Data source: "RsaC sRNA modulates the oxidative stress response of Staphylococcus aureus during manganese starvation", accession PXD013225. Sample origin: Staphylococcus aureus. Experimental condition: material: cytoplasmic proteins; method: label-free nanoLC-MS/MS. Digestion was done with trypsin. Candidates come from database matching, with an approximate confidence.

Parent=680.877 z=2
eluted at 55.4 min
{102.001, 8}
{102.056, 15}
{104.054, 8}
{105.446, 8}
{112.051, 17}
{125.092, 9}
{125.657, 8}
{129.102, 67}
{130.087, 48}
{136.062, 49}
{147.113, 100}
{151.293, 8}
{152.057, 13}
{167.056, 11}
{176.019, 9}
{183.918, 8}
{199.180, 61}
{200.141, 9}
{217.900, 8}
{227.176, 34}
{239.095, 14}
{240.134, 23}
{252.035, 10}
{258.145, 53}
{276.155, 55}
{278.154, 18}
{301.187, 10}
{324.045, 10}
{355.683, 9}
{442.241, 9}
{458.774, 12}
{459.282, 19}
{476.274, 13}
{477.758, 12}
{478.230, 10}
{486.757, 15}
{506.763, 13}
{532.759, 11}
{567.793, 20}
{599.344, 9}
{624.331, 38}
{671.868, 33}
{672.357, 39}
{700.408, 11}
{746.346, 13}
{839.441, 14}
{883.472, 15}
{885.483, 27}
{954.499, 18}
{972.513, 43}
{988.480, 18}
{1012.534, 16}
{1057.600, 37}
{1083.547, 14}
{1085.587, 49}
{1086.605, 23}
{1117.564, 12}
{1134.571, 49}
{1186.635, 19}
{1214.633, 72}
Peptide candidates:
1. ILSERTGQSIEK: 0.99
Molecular formula: C57H101N17O21 | Calculated mass: 1359.7358 Da | Matched intensity: 66% | Bond coverage: 8 of 11 | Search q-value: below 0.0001 | Taxon: Staphylococcus aureus | Precursor neutral mass: 1359.739 Da
Matched peaks:
imm(E): 102.056
y1-18: 129.102
y1-17: 130.087
y1: 147.113
a2: 199.180
b2: 227.176
y2-18: 258.145
y2: 276.155
y4: 476.274
b9-18(2+): 477.758
b9(2+): 486.757
y10(2+): 567.793
b5: 599.344
y11(2+): 624.331
prec-18(2+): 671.868
prec-17(2+): 672.357
b6: 700.408
b8: 885.483
b9-18: 954.499
b9: 972.513
a10: 1057.600
b10: 1085.587
y10-17: 1117.564
y10: 1134.571
b11: 1214.633